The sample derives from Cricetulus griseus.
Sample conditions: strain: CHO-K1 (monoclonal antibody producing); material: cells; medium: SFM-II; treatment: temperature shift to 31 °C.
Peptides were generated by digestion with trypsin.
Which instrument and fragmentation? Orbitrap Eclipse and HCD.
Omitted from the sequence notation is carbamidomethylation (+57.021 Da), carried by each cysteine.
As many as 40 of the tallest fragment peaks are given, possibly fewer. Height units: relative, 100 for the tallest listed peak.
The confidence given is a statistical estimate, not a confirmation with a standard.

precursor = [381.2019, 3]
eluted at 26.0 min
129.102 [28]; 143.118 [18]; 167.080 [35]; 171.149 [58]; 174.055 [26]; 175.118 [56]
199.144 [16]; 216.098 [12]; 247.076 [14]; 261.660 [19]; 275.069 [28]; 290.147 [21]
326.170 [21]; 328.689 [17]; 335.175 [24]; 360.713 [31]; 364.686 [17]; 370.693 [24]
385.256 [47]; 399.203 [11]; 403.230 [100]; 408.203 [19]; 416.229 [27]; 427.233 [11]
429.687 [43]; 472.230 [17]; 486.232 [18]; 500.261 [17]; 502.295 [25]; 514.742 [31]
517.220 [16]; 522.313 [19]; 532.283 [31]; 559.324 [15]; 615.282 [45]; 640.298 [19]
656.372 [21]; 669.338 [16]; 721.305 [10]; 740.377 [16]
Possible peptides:
1. VVAGSLDTHSR (prob. 99%)
Elemental formula: C47H80N16O17 | Calculated monoisotopic mass: 1140.5887 Da | Error: -4.3 ppm | Explained intensity: 25% | Bonds covered: 6 of 10 | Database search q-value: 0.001 | Neutral mass: 1140.584 Da
Identified fragments: a2 (171.149); y1 (175.118); b2 (199.144); int(AGS) (216.098); y6^2 (364.686); y7^2 (408.203); y9^2 (472.230); y4 (500.261); y5 (615.282)
Probable second peptide in the scan: NQKDPGVLDR (3+, m/z 381.20): y2 (290.147); y3 (403.230); b4 (486.232); y4 (502.295); b6 (640.298); y6 (656.372)